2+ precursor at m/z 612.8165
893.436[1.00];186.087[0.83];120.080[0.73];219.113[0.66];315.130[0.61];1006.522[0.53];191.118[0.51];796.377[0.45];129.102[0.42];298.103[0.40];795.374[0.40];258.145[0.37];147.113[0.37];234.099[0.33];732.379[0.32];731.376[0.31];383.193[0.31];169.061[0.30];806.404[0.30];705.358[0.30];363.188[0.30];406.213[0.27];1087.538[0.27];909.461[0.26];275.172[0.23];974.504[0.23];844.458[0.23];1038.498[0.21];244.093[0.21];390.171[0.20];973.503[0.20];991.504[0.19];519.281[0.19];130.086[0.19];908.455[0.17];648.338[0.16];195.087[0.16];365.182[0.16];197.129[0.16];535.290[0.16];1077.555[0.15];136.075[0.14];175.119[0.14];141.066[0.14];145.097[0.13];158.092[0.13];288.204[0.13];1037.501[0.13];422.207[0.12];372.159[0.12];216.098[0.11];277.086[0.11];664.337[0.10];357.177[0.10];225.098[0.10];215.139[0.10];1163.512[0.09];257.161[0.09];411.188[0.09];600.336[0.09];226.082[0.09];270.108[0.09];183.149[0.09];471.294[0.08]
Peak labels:
m/z 147.113: y1
m/z 363.188: y3
m/z 519.281: y5
m/z 705.358: y6
m/z 806.404: y7
m/z 893.436: y8
m/z 1006.522: y9
m/z 1077.555: y10
m/z 219.113: b2
m/z 129.102: y1-H2O
m/z 130.086: y1-NH3
m/z 191.118: a2
m/z 258.145: internal GVT
m/z 120.080: immonium F
Putative peptide: FAISTWGVTDK
Conf.: confident, 99%
Mods: none
Precursor error: -0.2 ppm
Intensity explained: 37%
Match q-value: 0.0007
Protein's organism: Flavobacterium johnsoniae
Neutral mass: 1223.618 Da
Order taken from the database: G7-V8, T9-D10
Likely co-fragmented peptide: ANELM(ox)ELMQK [z=2] - b2 186.087, y2 275.172, b3 315.130, y3 406.213, y5 648.338, y6 795.374, y7 908.455, y8 1037.501

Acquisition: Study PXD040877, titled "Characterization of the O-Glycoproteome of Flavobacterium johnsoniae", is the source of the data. Taxon: Flavobacterium johnsoniae UW101. Conditions of this sample: strain: UW101; extract: SDS-PAGE gel bands, trypsin digest. The proteins had been digested by trypsin. Which instrument? Orbitrap Fusion Lumos.